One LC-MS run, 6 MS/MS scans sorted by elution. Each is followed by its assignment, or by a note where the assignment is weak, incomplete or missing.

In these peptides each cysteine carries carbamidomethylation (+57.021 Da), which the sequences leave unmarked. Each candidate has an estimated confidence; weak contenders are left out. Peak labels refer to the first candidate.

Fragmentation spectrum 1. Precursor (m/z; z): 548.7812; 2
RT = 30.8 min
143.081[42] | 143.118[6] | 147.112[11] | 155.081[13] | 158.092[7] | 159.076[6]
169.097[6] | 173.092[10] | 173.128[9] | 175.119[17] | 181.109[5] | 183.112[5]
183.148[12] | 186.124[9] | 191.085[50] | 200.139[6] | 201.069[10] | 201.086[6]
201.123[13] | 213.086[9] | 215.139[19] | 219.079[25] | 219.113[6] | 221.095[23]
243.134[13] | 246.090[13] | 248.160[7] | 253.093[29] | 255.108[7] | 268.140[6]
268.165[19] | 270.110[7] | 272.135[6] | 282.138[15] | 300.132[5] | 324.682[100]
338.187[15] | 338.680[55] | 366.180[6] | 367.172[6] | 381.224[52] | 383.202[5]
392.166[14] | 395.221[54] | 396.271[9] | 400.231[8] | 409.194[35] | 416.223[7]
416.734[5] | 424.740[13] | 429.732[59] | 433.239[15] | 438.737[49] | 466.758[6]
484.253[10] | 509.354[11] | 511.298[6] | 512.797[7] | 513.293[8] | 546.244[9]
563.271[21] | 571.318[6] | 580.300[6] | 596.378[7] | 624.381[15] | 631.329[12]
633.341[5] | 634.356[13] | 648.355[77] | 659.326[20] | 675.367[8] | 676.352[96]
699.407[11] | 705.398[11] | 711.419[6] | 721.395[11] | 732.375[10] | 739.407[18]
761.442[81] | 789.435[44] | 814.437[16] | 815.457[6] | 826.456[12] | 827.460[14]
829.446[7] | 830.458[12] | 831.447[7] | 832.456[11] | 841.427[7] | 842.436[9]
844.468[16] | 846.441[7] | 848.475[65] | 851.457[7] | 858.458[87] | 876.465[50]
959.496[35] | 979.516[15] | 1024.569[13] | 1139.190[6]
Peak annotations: 221.095 [y2] | 844.468 [y8] | 959.496 [y9] | 253.093 [b2] | 409.194 [b3] | 563.271 [b5] | 282.138 [b5^2] | 676.352 [b6] | 338.680 [b6^2] | 789.435 [b7] | 395.221 [b7^2] | 876.465 [b8] | 438.737 [b8^2] | 826.456 [y8-18] | 392.166 [b3-17] | 546.244 [b5-17] | 659.326 [b6-17] | 858.458 [b8-18] | 429.732 [b8-18^2] | 648.355 [a6] | 761.442 [a7] | 848.475 [a8] | 268.165 [internal PGL]
Top hit: HDRPGLLSMA (99%)
Precursor mass error: -1.5 ppm; Explained intensity: 51%; Observed mass: 1095.548 Da; Residues the ladder does not order: P4-G5, M9-A10

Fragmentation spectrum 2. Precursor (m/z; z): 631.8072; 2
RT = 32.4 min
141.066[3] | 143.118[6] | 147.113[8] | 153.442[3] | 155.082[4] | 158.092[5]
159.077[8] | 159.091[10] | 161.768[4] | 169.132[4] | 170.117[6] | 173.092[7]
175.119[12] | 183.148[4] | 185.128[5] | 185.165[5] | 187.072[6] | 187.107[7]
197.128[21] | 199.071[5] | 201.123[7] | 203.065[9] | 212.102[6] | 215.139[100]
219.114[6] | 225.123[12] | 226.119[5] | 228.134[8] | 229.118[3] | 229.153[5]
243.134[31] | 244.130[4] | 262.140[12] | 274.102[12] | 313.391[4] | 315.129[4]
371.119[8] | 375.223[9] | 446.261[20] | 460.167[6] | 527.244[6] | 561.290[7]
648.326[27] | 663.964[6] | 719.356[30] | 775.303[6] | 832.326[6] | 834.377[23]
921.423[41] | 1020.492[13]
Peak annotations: 147.113 [y1] | 262.140 [y2] | 375.223 [y3] | 446.261 [y4] | 561.290 [y5] | 648.326 [y6] | 719.356 [y7] | 834.377 [y8] | 921.423 [y9] | 1020.492 [y10] | 243.134 [b2] | 244.130 [y2-18] | 225.123 [b2-18] | 215.139 [a2] | 141.066 [internal AS-18] | 159.077 [internal AS] | 185.128 [internal AL] | 187.072 [internal N(deam)A] | 187.107 [internal VS] | 201.123 [internal LD-28] | 203.065 [internal SN(deam)] | 229.118 [internal LD] | 274.102 [internal SN(deam)A]
Top hit: EIVSN(deam)ASDALDK (99%)
Precursor mass error: -3.1 ppm; Explained intensity: 70%; Observed mass: 1261.600 Da; Residues the ladder does not order: E1-I2

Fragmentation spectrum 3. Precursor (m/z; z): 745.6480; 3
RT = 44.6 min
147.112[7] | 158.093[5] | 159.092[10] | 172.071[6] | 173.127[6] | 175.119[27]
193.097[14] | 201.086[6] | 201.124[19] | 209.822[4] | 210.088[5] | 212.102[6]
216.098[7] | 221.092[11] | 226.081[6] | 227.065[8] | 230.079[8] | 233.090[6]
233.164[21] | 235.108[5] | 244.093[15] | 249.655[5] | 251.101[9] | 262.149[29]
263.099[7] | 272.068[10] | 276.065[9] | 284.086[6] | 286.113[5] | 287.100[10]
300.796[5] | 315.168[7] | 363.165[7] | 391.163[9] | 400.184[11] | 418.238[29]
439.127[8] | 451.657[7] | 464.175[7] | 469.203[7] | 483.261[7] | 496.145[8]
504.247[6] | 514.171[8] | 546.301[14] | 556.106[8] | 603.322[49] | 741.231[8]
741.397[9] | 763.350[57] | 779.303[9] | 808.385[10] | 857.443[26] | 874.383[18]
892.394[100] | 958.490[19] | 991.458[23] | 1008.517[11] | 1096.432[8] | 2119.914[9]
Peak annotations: 175.119 [y1] | 262.149 [y2] | 418.238 [y4] | 546.301 [y5] | 603.322 [y6] | 763.350 [y7] | 892.394 [y8] | 991.458 [y9] | 504.247 [b5] | 779.303 [b7] | 158.093 [y1-17] | 874.383 [y8-18] | 233.164 [a2] | 172.071 [internal GN] | 193.097 [internal YG-28] | 216.098 [internal NE-28] | 221.092 [internal YG] | 226.081 [internal NE-18] | 244.093 [internal NE] | 276.065 [internal CD] | 391.163 [internal FDGA] | 400.184 [internal GNEV] | 439.127 [internal CDY] | 464.175 [internal YGNE]
Top hit: LFDGACDYGNEVECGQGVSR isolated at M+2 (95%)
Explained intensity: 62%; Observed mass: 2233.922 Da (M+2 peak); Residues the ladder does not order: L1-A5, C6-D7, Y8-E11, G17-V18

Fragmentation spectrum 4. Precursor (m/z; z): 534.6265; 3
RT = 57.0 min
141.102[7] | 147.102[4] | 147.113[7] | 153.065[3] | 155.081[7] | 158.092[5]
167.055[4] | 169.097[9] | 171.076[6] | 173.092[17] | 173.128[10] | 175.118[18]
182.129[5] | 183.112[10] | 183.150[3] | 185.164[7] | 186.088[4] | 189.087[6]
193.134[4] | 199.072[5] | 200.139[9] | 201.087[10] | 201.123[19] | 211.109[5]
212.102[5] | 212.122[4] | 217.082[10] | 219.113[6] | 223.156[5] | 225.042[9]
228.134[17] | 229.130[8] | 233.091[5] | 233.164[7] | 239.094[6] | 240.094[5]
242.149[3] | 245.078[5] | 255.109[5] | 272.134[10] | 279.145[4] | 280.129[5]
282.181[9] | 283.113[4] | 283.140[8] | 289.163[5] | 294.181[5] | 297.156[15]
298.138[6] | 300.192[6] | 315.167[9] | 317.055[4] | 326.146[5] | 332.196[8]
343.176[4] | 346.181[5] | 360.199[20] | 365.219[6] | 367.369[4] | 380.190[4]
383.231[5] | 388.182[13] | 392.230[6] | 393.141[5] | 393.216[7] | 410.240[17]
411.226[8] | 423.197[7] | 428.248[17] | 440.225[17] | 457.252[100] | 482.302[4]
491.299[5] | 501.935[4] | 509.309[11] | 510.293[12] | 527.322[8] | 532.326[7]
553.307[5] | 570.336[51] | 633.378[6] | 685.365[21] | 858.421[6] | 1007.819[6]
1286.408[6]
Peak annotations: 175.118 [y1] | 289.163 [y2] | 360.199 [y3] | 457.252 [y4] | 229.130 [y4^2] | 570.336 [y5] | 685.365 [y6] | 228.134 [b2] | 315.167 [b3] | 428.248 [b4] | 527.322 [b5] | 158.092 [y1-17] | 272.134 [y2-17] | 343.176 [y3-17] | 440.225 [y4-17] | 553.307 [y5-17] | 211.109 [b2-17] | 297.156 [b3-18] | 298.138 [b3-17] | 410.240 [b4-18] | 411.226 [b4-17] | 509.309 [b5-18] | 510.293 [b5-17] | 200.139 [a2] | 141.102 [internal PA-28] | 169.097 [internal PA] | 173.128 [internal SL-28] | 183.112 [internal SL-18] | 186.088 [internal AN] | 201.123 [internal SL] | 282.181 [internal LPA] | 283.140 [internal PAN] | 300.192 [internal VSL] | 393.141 [internal NYD]
Top hit: QVSLVINYDLPANR (99%)
Precursor mass error: +0.2 ppm; Explained intensity: 62%; Observed mass: 1600.858 Da; Residues the ladder does not order: Q1-V2, I6-Y8

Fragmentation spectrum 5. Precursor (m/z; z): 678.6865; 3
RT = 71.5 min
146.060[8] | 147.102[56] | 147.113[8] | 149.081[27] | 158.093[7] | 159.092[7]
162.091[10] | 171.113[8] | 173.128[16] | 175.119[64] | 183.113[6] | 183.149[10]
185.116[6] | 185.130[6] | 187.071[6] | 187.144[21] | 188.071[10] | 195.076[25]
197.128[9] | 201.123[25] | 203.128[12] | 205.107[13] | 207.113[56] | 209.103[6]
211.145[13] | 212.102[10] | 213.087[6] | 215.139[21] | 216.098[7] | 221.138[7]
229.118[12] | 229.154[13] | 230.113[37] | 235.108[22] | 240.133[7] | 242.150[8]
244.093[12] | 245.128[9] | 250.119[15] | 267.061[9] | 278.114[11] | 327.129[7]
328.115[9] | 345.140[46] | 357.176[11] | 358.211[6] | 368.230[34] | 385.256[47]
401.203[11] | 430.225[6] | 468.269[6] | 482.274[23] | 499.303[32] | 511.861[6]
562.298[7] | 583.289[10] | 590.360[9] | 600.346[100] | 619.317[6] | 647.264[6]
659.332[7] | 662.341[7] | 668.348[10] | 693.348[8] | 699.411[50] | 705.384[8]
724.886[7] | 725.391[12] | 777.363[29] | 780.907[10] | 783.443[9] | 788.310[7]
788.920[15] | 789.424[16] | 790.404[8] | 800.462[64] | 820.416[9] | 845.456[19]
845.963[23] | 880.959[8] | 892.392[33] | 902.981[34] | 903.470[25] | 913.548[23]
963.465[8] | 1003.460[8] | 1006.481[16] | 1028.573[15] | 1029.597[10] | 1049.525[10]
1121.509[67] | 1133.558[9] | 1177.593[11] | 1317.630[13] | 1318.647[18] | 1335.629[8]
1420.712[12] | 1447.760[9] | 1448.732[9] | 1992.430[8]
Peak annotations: 175.119 [y1] | 385.256 [y3] | 499.303 [y4] | 600.346 [y5] | 699.411 [y6] | 800.462 [y7] | 913.548 [y8] | 1028.573 [y9] | 583.289 [y10^2] | 668.348 [y12^2] | 724.886 [y13^2] | 788.920 [y14^2] | 845.456 [y15^2] | 902.981 [y16^2] | 230.113 [b2] | 345.140 [b3] | 1006.481 [b9] | 1121.509 [b10] | 1335.629 [b12] | 158.093 [y1-17] | 368.230 [y3-17] | 482.274 [y4-17] | 783.443 [y7-17] | 212.102 [b2-18] | 213.087 [b2-17] | 327.129 [b3-18] | 328.115 [b3-17] | 1317.630 [b12-18] | 171.113 [internal VA] | 173.128 [internal TV-28] | 183.113 [internal TV-18] | 183.149 [internal PL-28] | 187.144 [internal LT-28] | 197.128 [internal LT-18] | 201.123 [internal TV] | 211.145 [internal PL] | 215.139 [internal LT] | 216.098 [internal TN] | 229.118 [internal DI] | 242.150 [internal IQ] | 244.093 [internal QD] | 357.176 [internal QDI] | 725.391 [y13^2 isotope] | 789.424 [y14^2 isotope] | 845.963 [y15^2 isotope]
Top hit: TQDIQIVADDLTVTNPLR plus a sodium ion in place of a proton (+21.982 Da), site not determined (90%)
Observed mass: 2033.038 Da

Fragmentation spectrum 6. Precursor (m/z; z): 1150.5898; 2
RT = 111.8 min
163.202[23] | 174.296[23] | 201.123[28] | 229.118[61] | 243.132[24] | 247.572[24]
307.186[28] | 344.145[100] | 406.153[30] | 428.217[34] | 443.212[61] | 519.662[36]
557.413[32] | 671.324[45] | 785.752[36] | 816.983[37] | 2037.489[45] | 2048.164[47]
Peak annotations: 229.118 [b2] | 344.145 [b3] | 443.212 [b4] | 671.324 [b6] | 201.123 [a2] | 243.132 [internal EL] | 428.217 [internal QAVE]
Top hit: DLDVVELTQAVEAMGAGEILLN (60%)
Observed mass: 2299.165 Da

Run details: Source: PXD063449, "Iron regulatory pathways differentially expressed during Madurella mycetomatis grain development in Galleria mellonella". Organism(s): Madurella mycetomatis. Madurella mycetomatis grain formation was studied in a Galleria mellonella larval infection model by transcriptomics. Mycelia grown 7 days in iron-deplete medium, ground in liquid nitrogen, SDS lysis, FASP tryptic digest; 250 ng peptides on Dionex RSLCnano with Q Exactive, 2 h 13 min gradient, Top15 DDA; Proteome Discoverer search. Enzymatic digestion was performed using trypsin. Peptides were fragmented with HCD and the spectra were recorded on Q Exactive.